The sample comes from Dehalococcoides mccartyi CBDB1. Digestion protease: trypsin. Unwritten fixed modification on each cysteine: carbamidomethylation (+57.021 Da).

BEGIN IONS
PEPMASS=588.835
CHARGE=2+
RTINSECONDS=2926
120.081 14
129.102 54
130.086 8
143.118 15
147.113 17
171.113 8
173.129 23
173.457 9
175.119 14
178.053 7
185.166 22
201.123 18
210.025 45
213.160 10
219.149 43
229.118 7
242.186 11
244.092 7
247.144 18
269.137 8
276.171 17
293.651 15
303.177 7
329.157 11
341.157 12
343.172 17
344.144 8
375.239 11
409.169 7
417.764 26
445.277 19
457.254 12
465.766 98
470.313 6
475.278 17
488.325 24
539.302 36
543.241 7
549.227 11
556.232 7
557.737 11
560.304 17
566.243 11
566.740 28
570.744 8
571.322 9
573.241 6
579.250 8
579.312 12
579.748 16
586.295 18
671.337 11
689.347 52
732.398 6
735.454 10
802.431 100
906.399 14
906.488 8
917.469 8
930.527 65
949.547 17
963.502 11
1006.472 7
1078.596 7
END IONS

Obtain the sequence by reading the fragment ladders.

Precursor m/z 588.835, charge 2+, neutral mass 1175.655 Da.

Series: y; read from: C-terminus; start: water plus a proton (19.018):
y1 147.113: +128.095 = K
y(n) 445.277: +298.164 = residues left unassigned
y(n) 560.304: +115.027 = D
y(n) 689.347: +129.043 = E
y(n) 802.431: +113.084 = L/I
y(n) 930.527: +128.096 = K
Final y -> MH+: 246.14 = a gap that may be F + V (this step gives no order)

From a start of one proton (1.007), the b ions read from the N-terminal end:
b2 247.144: +246.137 = a gap that may be F + V (this step gives no order)
b3 375.239: +128.095 = K
b4 488.325: +113.086 = L/I
b6 732.398: +244.073 = a gap that may be D + E, or M(+15.99) + P (this step gives no order)
b8 917.469: +185.071 = a gap that may be A + N, or G + Q (this step gives no order)
Mass difference, last b ion to MH+ minus H2O: 241.18 = a gap that may be K + L/I (this step gives no order)

Given the precursor mass, the b ion at 917.469 and the y ion at 147.113 break bonds that are 113.09 apart: L/I

Reading, N- to C-terminus: [246.137]KLED[185.071]LK (unresolved stretches are given as masses). Read L as L or I.

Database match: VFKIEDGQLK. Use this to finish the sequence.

VF weighs 246.137, for the gap of 246.137.
GQ weighs 185.080, for the gap of 185.071.
Total: 1175.655 Da calculated, 1175.655 Da from the precursor.

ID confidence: firm, 99%
Interpreted peaks:
120.081  Imm-F
129.102  y1-H2O
130.086  y1-NH3
147.113  y1
219.149  a2
242.186  y2-H2O
247.144  b2
276.171  internal FK
375.239  b3
445.277  y4
457.254  y8-NH3++
465.766  y8++
470.313  b4-H2O
488.325  b4
539.302  y9++
560.304  y5
671.337  y6-H2O
689.347  y6
732.398  b6
802.431  y7
917.469  b8
930.527  y8